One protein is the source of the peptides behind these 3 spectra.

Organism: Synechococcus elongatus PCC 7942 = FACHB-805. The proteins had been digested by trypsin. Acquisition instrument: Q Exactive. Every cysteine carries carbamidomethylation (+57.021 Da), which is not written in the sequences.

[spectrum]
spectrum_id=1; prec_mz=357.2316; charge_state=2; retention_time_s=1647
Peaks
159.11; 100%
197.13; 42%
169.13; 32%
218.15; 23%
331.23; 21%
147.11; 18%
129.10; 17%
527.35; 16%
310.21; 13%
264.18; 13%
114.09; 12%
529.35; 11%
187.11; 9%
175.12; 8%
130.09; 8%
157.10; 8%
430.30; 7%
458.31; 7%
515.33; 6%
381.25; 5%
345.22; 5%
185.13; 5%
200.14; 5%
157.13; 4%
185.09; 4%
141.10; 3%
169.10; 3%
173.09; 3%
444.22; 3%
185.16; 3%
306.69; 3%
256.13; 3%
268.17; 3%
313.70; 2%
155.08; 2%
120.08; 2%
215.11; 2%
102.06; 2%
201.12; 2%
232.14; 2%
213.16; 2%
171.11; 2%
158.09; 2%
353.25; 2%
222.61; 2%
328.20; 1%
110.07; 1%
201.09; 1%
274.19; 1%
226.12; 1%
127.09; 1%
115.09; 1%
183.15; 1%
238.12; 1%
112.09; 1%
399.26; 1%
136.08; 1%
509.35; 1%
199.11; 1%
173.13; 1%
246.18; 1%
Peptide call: SVPVIAK [95%]
Annotated peaks: {"129.10": "y1-H2O", "130.09": "y1-NH3", "147.11": "y1", "157.13": "int IA-CO", "159.11": "a2", "169.10": "b2-H2O", "169.13": "int VP-CO", "185.13": "int IA", "185.16": "int VI-CO", "187.11": "b2", "197.13": "int VP", "200.14": "y2-H2O", "201.12": "y2-NH3", "213.16": "int VI", "218.15": "y2", "264.18": "y5++", "310.21": "int PVI", "331.23": "y3", "381.25": "int PVIA", "430.30": "y4", "527.35": "y5"}
Probable co-eluting peptide: TPGLAVR [z=2] - y1 175.12, b2 199.11, b3 256.13, y2 274.19, y3 345.22, y4 458.31, y5 515.33

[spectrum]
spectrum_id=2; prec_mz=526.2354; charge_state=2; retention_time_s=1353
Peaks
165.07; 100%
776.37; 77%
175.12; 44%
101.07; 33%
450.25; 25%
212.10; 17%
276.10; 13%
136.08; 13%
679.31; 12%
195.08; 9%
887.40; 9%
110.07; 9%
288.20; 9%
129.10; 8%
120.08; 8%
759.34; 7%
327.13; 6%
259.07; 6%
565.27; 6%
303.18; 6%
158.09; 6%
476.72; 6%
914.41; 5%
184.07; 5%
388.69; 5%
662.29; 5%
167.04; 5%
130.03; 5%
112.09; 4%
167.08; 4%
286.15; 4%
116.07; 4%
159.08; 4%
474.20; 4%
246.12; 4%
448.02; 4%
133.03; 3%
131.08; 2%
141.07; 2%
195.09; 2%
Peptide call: M(+15.99)QPNDFQR [99%]
Annotated peaks: {"101.07": "Imm-Q", "112.09": "Imm-R-NH3", "120.08": "Imm-F", "158.09": "y1-NH3", "175.12": "y1", "212.10": "b2-CH4SO", "259.07": "b2-NH3", "276.10": "b2", "286.15": "y2-NH3", "303.18": "y2", "327.13": "int PND", "388.69": "y6++", "450.25": "y3", "474.20": "int PNDF", "565.27": "y4", "662.29": "y5-NH3", "679.31": "y5", "759.34": "y6-NH3", "776.37": "y6", "887.40": "y7-NH3"}

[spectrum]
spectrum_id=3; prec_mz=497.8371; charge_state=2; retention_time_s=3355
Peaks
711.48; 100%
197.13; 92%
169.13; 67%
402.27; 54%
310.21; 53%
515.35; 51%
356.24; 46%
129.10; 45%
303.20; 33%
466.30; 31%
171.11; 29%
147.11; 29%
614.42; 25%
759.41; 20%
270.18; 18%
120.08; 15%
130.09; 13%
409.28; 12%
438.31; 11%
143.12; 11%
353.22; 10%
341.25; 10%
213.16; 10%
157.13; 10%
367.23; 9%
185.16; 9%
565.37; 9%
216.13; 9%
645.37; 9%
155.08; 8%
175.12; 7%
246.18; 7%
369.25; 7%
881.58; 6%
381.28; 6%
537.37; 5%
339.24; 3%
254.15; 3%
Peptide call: LGIPVIVGVK [99%]
Annotated peaks: {"129.10": "y1-H2O", "130.09": "y1-NH3", "143.12": "a2", "147.11": "y1", "169.13": "int PV-CO", "171.11": "b2", "185.16": "int VI-CO", "197.13": "int PV", "213.16": "int VI", "246.18": "y2", "270.18": "int IVG", "303.20": "y3", "310.21": "int IPV", "356.24": "y7++", "367.23": "int GIPV", "369.25": "int VIVG", "402.27": "y4", "409.28": "int PVIV", "466.30": "int PVIVG", "515.35": "y5", "565.37": "int PVIVGV", "614.42": "y6", "711.48": "y7", "881.58": "y9"}

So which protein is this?
Pyruvate kinase (Synpcc7942_0098, Q31S39).

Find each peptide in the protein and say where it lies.
MQPNDFQR (1-8), SVPVIAK (219-225), LGIPVIVGVK (548-557).

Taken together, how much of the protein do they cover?
25 of 594 residues (4%).